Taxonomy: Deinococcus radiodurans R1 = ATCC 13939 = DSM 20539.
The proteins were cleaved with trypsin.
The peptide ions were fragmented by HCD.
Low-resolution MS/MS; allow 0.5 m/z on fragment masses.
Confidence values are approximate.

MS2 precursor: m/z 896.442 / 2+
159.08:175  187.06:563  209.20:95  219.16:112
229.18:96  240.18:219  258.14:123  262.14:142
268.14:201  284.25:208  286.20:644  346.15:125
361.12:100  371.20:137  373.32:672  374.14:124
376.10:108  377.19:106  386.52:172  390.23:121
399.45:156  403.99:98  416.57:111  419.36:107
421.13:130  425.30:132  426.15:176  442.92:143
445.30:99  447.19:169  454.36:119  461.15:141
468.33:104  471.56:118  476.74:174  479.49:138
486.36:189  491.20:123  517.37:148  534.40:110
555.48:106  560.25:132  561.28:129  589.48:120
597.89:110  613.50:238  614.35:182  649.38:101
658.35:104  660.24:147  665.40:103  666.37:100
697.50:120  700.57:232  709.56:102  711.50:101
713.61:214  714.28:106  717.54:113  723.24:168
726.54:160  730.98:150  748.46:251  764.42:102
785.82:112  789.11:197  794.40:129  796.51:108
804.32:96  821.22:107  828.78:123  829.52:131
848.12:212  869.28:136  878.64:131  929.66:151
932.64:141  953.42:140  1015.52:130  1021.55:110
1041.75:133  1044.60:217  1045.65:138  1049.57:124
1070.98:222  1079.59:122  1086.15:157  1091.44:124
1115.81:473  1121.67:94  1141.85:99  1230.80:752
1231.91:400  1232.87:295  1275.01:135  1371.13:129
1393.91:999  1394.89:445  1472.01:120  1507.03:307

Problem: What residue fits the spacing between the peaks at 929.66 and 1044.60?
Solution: It works out to 114.94, which fits aspartate (D) (residue mass 115.03).

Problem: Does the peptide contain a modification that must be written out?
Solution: None to report.

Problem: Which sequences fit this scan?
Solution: GEVLYDADTDVQLPTR (confidence 99%)

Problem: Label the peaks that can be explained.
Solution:
| m/z | ion |
|---|---|
| 159.08 | a2 |
| 187.06 | b2 |
| 258.14 | a3 |
| 268.14 | b3-H2O |
| 286.20 | b3 |
| 373.32 | y3 |
| 374.14 | y3 iso1 |
| 399.45 | b4 |
| 486.36 | y4 |
| 534.40 | a5 |
| 649.38 | a6 |
| 697.50 | y12++ |
| 713.61 | y6 |
| 748.46 | b7 |
| 929.66 | y8 |
| 1044.60 | y9 |
| 1045.65 | y9 iso1 |
| 1079.59 | b10 |
| 1115.81 | y10 |
| 1230.80 | y11 |
| 1231.91 | y11 iso1 |
| 1393.91 | y12 |
| 1394.89 | y12 iso1 |
| 1507.03 | y13 |